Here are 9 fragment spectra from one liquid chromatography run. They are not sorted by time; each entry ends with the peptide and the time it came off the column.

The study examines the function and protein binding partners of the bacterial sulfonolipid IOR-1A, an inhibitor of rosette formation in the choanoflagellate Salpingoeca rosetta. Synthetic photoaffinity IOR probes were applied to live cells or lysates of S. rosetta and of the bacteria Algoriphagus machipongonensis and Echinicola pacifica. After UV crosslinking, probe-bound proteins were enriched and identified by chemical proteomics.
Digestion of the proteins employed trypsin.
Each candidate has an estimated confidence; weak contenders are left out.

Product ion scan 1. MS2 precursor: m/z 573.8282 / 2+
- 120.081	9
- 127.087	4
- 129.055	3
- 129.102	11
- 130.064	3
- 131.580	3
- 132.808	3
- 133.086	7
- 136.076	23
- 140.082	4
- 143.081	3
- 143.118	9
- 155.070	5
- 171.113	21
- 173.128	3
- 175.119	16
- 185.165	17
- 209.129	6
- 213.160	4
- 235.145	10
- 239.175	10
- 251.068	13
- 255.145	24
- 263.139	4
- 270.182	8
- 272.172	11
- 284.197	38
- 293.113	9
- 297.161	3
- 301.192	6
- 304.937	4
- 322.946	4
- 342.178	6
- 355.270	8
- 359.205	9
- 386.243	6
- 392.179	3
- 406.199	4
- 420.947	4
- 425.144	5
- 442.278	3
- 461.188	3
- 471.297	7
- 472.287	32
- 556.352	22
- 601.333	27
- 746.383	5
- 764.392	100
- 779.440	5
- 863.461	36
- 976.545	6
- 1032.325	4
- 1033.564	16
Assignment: LGLVYELSPR - confident, 99%
Assigned peaks: 136.076 [Y immonium]; 143.118 [a2+]; 171.113 [b2+]; 175.119 [y1+]; 185.165 [LV-CO internal]; 213.160 [LV internal]; 235.145 [VY-CO internal]; 255.145 [y2-NH3+]; 263.139 [VY internal]; 270.182 [GLV internal]; 272.172 [y2+]; 284.197 [b3+]; 293.113 [YE internal]; 342.178 [y3-NH3+]; 359.205 [y3+]; 392.179 [VYE internal]; 406.199 [YEL internal]; 472.287 [y4+]; 601.333 [y5+]; 746.383 [y6-H2O+]; 764.392 [y6+]; 863.461 [y7+]; 976.545 [y8+]; 1033.564 [y9+]
RT: 65.3 min

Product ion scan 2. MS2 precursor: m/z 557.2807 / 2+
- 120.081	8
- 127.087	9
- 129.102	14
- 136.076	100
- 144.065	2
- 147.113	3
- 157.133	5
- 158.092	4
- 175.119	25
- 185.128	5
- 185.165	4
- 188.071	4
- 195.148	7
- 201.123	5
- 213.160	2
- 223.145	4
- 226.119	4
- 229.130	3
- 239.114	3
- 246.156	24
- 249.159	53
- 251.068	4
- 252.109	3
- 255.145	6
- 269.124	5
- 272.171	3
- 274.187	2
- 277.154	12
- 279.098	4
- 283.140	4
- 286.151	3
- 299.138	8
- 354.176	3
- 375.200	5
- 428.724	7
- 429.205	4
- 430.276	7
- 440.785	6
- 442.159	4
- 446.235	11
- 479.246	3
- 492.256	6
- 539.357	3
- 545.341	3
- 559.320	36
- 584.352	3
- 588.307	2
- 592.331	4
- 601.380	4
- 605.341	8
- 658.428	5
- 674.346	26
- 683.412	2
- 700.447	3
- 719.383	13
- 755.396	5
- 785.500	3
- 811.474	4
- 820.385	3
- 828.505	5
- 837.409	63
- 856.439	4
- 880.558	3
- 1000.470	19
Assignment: IYYDLAEAR - confident, 99%
Assigned peaks: 136.076 [Y immonium]; 157.133 [LA-CO internal]; 158.092 [y1-NH3+]; 175.119 [y1+]; 185.128 [LA internal]; 229.130 [y2-NH3+]; 246.156 [y2+]; 249.159 [a2+]; 277.154 [b2+]; 279.098 [YD internal]; 375.200 [y3+]; 429.205 [y4-NH3+]; 442.159 [YYD internal]; 446.235 [y4+]; 559.320 [y5+]; 674.346 [y6+]; 820.385 [y7-NH3+]; 837.409 [y7+]; 1000.470 [y8+]
RT: 52.4 min

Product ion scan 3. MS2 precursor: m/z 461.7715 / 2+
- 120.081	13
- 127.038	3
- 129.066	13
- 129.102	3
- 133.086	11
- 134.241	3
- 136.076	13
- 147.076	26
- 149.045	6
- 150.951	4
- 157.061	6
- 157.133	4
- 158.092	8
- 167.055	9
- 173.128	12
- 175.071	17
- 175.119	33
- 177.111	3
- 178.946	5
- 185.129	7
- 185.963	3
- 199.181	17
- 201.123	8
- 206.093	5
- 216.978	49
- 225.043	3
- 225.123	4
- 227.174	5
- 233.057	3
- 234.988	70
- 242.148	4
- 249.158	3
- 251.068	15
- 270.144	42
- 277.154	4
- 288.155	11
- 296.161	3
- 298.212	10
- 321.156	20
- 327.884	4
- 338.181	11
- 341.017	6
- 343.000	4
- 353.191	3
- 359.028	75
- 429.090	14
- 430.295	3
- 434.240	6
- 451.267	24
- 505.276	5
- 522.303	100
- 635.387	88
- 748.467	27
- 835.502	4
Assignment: SSLLALYR - confident, 99%
Assigned peaks: 136.076 [Y immonium]; 147.076 [a2+]; 157.061 [b2-H2O+]; 157.133 [LA-CO internal]; 158.092 [y1-NH3+]; 173.128 [SL-CO internal]; 175.071 [b2+]; 175.119 [y1+]; 185.129 [LA internal]; 199.181 [LL-CO internal]; 201.123 [SL internal]; 227.174 [LL internal]; 249.158 [LY-CO internal]; 270.144 [b3-H2O+]; 277.154 [LY internal]; 288.155 [b3+]; 298.212 [LLA internal]; 321.156 [y2-NH3+]; 338.181 [y2+]; 434.240 [y3-NH3+]; 451.267 [y3+]; 505.276 [y4-NH3+]; 522.303 [y4+]; 635.387 [y5+]; 748.467 [y6+]; 835.502 [y7+]
RT: 59.5 min

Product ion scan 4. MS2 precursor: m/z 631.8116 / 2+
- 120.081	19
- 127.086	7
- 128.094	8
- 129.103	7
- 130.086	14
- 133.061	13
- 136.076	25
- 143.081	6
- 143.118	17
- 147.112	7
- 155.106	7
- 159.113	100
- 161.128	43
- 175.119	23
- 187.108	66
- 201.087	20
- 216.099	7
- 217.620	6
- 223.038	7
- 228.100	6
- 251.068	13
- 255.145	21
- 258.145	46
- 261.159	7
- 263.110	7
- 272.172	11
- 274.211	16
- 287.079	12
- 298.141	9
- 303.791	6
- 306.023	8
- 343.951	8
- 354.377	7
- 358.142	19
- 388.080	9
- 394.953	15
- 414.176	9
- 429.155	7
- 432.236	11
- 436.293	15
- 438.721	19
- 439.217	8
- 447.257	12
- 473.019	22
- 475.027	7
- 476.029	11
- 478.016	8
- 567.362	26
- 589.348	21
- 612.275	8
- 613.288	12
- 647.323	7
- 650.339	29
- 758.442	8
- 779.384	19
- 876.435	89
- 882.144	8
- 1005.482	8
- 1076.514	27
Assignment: SVAEPEAFWAR - confident, 99%
Assigned peaks: 120.081 [F immonium]; 159.113 [a2+]; 175.119 [y1+]; 187.108 [b2+]; 201.087 [AE internal]; 258.145 [b3+]; 298.141 [AEP internal]; 432.236 [y3+]; 438.721 [y7++]; 613.288 [b6+]; 650.339 [y5+]; 779.384 [y6+]; 876.435 [y7+]; 1005.482 [y8+]; 1076.514 [y9+]
RT: 61.2 min

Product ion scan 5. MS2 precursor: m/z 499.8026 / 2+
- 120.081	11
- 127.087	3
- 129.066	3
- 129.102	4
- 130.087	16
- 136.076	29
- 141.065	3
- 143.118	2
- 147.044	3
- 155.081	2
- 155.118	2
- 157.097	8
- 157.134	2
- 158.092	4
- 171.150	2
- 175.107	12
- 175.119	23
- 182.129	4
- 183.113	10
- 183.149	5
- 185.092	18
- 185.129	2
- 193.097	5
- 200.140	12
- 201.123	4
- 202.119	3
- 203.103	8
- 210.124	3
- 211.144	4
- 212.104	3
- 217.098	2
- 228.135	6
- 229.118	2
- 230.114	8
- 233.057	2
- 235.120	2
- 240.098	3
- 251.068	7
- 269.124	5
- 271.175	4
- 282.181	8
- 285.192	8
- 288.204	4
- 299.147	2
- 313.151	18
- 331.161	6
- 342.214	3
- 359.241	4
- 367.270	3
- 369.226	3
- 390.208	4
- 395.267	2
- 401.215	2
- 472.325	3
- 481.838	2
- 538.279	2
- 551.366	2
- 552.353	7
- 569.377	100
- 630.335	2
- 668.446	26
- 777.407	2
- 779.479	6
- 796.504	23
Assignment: TTQVPLAIR - confident, 99%
Assigned peaks: 157.134 [LA-CO internal]; 158.092 [y1-NH3+]; 175.107 [a2+]; 175.119 [y1+]; 183.149 [PL-CO internal]; 185.092 [b2-H2O+]; 185.129 [LA internal]; 200.140 [QV-CO internal]; 202.119 [TQ-CO internal]; 203.103 [b2+]; 211.144 [PL internal]; 212.104 [TQ-H2O internal]; 228.135 [QV internal]; 230.114 [TQ internal]; 271.175 [y2-NH3+]; 282.181 [PLA internal]; 285.192 [y5++]; 288.204 [y2+]; 313.151 [b3-H2O+]; 331.161 [b3+]; 342.214 [y3-NH3+]; 359.241 [y3+]; 395.267 [PLAI internal]; 472.325 [y4+]; 552.353 [y5-NH3+]; 569.377 [y5+]; 668.446 [y6+]; 779.479 [y7-NH3+]; 796.504 [y7+]
RT: 49.4 min

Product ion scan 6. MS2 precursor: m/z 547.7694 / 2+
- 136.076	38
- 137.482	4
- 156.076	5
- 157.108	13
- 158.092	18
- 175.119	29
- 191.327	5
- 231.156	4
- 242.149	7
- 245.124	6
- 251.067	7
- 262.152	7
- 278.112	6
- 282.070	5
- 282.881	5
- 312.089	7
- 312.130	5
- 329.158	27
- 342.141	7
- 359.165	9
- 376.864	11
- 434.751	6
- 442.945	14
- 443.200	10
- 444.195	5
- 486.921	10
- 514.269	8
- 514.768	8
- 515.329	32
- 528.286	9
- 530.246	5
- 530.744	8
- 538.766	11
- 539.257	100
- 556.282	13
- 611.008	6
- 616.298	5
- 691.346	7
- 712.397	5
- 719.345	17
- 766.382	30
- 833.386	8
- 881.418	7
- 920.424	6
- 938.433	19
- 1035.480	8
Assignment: RGDNIYNSR - confident, 99%
Assigned peaks: 136.076 [Y immonium]; 157.108 [y1-H2O+]; 158.092 [y1-NH3+]; 175.119 [y1+]; 245.124 [y2-NH3+]; 262.152 [y2+]; 278.112 [YN internal]; 312.130 [b3-NH3+]; 329.158 [b3+]; 359.165 [y3-NH3+]; 443.200 [b4+]; 528.286 [a5+]; 538.766 [precursor-H2O++]; 539.257 [y4+]; 556.282 [b5+]; 719.345 [b6+]; 766.382 [y6+]; 833.386 [b7+]; 881.418 [y7+]; 920.424 [b8+]; 938.433 [y8+]
RT: 17.7 min

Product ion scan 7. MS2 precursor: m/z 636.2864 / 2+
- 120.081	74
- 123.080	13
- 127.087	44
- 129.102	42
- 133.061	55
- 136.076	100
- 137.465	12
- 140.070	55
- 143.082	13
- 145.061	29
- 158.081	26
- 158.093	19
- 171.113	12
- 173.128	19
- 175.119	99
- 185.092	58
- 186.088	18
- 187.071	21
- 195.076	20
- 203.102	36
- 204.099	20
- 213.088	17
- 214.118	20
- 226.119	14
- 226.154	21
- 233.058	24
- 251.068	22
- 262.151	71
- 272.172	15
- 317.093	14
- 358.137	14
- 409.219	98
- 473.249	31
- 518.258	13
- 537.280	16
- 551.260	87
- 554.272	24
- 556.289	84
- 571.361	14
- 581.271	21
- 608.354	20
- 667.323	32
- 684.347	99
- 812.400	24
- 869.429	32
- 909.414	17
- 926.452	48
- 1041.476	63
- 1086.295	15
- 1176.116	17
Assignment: ETDGGQQFFSR - confident, 99%
Assigned peaks: 120.081 [F immonium]; 158.093 [y1-NH3+]; 175.119 [y1+]; 186.088 [GQ internal]; 203.102 [a2+]; 213.088 [b2-H2O+]; 262.151 [y2+]; 358.137 [DGGQ internal]; 409.219 [y3+]; 551.260 [QQFF internal]; 556.289 [y4+]; 667.323 [y5-NH3+]; 684.347 [y5+]; 812.400 [y6+]; 869.429 [y7+]; 909.414 [y8-NH3+]; 926.452 [y8+]; 1041.476 [y9+]
RT: 46.2 min

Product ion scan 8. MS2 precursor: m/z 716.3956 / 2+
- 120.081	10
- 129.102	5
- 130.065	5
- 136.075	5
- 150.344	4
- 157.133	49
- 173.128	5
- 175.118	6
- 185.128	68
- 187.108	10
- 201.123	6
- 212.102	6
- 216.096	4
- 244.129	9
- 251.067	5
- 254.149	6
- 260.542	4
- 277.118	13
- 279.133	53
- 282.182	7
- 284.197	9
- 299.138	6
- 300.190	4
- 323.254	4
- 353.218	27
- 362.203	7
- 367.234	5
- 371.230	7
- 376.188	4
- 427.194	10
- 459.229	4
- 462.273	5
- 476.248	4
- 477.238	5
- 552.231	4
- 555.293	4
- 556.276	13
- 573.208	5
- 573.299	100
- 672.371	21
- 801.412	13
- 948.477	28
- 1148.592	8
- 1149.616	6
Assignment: ALVSIFEVPNSQK - confident, 99%
Assigned peaks: 120.081 [F immonium]; 129.102 [y1-H2O+]; 157.133 [a2+]; 173.128 [SI-CO internal]; 185.128 [b2+]; 187.108 [VS internal]; 201.123 [SI internal]; 212.102 [PN internal]; 216.096 [SQ internal]; 277.118 [FE internal]; 282.182 [LVS-H2O internal]; 284.197 [b3+]; 299.138 [PNS internal]; 300.190 [LVS internal]; 353.218 [b4-H2O+]; 362.203 [y3+]; 371.230 [b4+]; 376.188 [FEV internal]; 427.194 [PNSQ internal]; 476.248 [y4+]; 477.238 [SIFE internal]; 555.293 [y5-H2O+]; 556.276 [y5-NH3+]; 573.299 [y5+]; 672.371 [y6+]; 801.412 [y7+]; 948.477 [y8+]; 1148.592 [y10+]
RT: 69.7 min

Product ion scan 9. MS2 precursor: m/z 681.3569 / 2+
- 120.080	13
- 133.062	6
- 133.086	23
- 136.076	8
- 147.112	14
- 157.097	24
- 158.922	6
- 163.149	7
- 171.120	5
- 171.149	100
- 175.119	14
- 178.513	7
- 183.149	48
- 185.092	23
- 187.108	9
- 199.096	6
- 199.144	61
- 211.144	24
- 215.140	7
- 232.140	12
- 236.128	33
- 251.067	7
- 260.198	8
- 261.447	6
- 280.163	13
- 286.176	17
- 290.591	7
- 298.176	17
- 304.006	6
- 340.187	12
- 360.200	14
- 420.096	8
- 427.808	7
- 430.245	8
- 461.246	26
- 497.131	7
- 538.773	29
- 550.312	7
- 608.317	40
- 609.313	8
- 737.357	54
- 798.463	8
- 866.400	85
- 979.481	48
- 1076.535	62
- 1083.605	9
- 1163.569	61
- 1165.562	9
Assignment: VVSPLEEFTQGR - confident, 99%
Assigned peaks: 120.080 [F immonium]; 157.097 [SP-CO internal]; 171.149 [a2+]; 175.119 [y1+]; 183.149 [PL-CO internal]; 185.092 [SP internal]; 187.108 [VS internal]; 199.144 [b2+]; 211.144 [PL internal]; 232.140 [y2+]; 280.163 [SPL-H2O internal]; 286.176 [b3+]; 298.176 [SPL internal]; 340.187 [PLE internal]; 360.200 [y3+]; 461.246 [y4+]; 538.773 [y9++]; 608.317 [y5+]; 737.357 [y6+]; 866.400 [y7+]; 979.481 [y8+]; 1076.535 [y9+]; 1163.569 [y10+]
RT: 66.5 min